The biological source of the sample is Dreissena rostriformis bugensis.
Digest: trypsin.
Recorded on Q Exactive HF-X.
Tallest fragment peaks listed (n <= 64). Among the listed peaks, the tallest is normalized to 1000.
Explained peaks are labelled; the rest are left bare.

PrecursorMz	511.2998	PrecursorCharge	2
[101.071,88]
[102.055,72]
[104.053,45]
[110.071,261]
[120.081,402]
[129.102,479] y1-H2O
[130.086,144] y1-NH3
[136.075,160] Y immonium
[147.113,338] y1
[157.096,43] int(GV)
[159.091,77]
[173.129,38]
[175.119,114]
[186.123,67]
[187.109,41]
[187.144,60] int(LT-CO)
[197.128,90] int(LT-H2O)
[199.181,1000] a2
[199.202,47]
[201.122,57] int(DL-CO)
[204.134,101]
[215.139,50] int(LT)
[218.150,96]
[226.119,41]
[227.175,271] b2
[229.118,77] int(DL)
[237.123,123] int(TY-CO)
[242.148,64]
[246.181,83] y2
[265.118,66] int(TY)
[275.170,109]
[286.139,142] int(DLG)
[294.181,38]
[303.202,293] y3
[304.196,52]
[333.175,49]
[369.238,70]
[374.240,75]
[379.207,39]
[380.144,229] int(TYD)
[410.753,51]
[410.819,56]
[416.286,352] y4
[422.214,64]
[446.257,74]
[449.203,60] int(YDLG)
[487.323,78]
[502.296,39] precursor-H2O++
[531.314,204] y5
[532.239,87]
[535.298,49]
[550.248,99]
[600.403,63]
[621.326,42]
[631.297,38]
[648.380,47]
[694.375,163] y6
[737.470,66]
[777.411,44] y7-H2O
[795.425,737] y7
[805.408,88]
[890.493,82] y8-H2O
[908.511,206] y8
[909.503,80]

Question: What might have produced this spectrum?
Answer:
1) LLTYDLGVK (99%)

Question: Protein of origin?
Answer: Dehydrogenase/reductase SDR family member 1 (DPMN_094752, A0A9D4L6A9, Dreissena polymorpha), residues 266 to 274.

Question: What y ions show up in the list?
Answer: y1, y2, y3, y4, y5, y6, y7 and y8.

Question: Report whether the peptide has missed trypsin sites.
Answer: The peptide contains none.

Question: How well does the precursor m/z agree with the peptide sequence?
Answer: Error in ppm: -0.5 (calculated m/z 511.3001).